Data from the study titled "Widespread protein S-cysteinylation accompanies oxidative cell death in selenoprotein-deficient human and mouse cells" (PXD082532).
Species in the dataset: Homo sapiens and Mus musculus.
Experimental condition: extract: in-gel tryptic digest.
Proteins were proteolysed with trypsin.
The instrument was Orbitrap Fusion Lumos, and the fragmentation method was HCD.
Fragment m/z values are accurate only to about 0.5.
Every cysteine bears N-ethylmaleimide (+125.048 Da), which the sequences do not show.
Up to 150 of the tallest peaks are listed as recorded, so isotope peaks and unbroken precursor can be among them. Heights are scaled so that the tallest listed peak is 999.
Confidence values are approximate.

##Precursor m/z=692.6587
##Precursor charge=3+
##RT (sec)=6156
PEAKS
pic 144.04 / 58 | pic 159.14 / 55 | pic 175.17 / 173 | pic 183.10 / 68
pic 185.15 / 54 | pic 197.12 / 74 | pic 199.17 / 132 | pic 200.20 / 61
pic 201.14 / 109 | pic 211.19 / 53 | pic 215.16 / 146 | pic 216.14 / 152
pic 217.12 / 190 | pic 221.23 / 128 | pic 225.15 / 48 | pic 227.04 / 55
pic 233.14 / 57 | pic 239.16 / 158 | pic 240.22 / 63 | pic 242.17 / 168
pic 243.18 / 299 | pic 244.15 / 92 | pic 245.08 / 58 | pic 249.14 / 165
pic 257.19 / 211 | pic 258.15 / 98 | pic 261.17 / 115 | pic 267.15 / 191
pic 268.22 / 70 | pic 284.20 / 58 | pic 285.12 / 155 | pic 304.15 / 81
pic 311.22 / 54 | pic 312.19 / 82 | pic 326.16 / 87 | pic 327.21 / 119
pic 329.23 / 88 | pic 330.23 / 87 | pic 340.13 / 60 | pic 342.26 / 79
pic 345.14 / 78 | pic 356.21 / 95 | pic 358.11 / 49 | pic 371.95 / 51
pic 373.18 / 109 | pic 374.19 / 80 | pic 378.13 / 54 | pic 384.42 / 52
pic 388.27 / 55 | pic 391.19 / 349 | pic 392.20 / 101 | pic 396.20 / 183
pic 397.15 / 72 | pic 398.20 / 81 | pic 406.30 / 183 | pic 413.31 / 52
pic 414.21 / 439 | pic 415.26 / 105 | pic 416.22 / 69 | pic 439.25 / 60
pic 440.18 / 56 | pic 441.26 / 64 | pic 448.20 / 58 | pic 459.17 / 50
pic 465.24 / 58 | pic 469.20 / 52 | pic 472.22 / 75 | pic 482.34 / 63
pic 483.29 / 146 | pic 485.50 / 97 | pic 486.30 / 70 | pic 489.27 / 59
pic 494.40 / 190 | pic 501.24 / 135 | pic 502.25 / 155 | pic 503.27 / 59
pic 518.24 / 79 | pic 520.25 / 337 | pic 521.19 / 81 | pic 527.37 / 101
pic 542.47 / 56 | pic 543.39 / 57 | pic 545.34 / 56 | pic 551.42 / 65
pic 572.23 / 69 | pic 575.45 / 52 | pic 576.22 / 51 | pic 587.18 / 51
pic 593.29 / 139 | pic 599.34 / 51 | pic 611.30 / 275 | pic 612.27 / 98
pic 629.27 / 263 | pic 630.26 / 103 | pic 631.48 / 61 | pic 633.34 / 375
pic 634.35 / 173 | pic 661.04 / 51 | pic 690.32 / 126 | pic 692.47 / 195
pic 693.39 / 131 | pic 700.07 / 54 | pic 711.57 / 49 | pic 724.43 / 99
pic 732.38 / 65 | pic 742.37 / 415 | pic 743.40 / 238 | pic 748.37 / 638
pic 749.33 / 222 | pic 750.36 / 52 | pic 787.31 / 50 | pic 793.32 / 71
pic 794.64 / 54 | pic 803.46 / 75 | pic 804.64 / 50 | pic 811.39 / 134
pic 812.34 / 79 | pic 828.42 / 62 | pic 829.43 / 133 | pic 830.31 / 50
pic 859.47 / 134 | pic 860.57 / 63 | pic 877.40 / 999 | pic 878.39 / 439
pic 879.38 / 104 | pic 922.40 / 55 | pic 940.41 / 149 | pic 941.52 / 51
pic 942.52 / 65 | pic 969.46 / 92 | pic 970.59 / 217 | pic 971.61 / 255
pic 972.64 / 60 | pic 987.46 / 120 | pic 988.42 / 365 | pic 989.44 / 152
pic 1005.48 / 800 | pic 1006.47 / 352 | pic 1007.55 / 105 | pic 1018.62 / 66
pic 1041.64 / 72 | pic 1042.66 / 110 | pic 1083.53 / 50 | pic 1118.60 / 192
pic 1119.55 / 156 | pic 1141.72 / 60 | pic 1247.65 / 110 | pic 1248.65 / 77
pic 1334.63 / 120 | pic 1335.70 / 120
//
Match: [Acetyl]-ELESQISELQEDLESER
P(correct): 75%
Observed mass: 2074.954 Da
Fragment annotation:
144.04: a1
175.17: y1
257.19: a2
267.15: b2-H2O
285.12: b2
304.15: y2
373.18: y3-H2O
391.19: y3
392.20: y3 13C
396.20: b3-H2O
414.21: b3
415.26: b3 13C
501.24: b4
502.25: y4-H2O
520.25: y4
521.19: y4 13C
527.37: b9-H2O^2
611.30: b5-H2O
629.27: b5
630.26: b5 13C
633.34: y5
634.35: y5 13C
724.43: y12^2 or b6-H2O
742.37: b6
743.40: b6 13C
748.37: y6
749.33: y6 13C
811.39: b7-H2O
829.43: b7
830.31: b7 13C
877.40: y7
878.39: y7 13C
940.41: b8-H2O
941.52: b8-H2O 13C
988.42: y8-NH3
989.44: y8-NH3 13C
1005.48: y8
1006.47: y8 13C
1118.60: y9
1119.55: y9 13C
1247.65: y10
1248.65: y10 13C
1334.63: y11
1335.70: y11 13C